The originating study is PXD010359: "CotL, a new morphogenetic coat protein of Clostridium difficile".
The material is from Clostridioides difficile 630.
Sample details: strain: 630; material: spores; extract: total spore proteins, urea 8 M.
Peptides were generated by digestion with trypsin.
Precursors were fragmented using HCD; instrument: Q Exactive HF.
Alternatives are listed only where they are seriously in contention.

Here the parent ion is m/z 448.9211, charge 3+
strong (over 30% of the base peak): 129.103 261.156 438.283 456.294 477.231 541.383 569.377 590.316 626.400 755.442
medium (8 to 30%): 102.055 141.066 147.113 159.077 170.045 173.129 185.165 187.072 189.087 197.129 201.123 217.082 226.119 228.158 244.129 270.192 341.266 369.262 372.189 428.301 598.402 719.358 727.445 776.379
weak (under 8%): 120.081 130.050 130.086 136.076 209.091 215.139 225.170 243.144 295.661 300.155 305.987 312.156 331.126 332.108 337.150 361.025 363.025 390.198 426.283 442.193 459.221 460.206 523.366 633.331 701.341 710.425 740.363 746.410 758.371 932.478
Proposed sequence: RLVSLGEISENK (almost certain)
Modifications: none | Mass error: +0.4 ppm | Explained intensity: 86% | Cleavages seen: 10 of 11 | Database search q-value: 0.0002 | From protein: Heat shock protein 90 (Heat shock protein HtpG)(High temperature protein G) (htpG, Q18D10) | Organism: Clostridioides difficile
Explained peaks: 147.11 is y1 | 261.16 is y2 | 390.20 is y3 | 477.23 is y4 | 590.32 is y5 | 295.66 is y5(2+) | 719.36 is y6 | 776.38 is y7 | 270.19 is b2 | 369.26 is b3 | 456.29 is b4 | 569.38 is b5 | 626.40 is b6 | 755.44 is b7 | 129.10 is y1-H2O | 130.09 is y1-NH3 | 243.14 is y2-H2O | 244.13 is y2-NH3 | 372.19 is y3-H2O | 459.22 is y4-H2O | 460.21 is y4-NH3 | 701.34 is y6-H2O | 758.37 is y7-H2O | 438.28 is b4-H2O | 341.27 is a3 | 428.30 is a4 | 541.38 is a5 | 598.40 is a6 | 727.45 is a7 | 159.08 is internal GE-CO | 173.13 is internal SL-CO | 187.07 is internal GE | 189.09 is internal SE-CO | 201.12 is internal SL | 217.08 is internal SE | 300.16 is internal LGE | 331.13 is internal SEN | 102.06 is imm(E)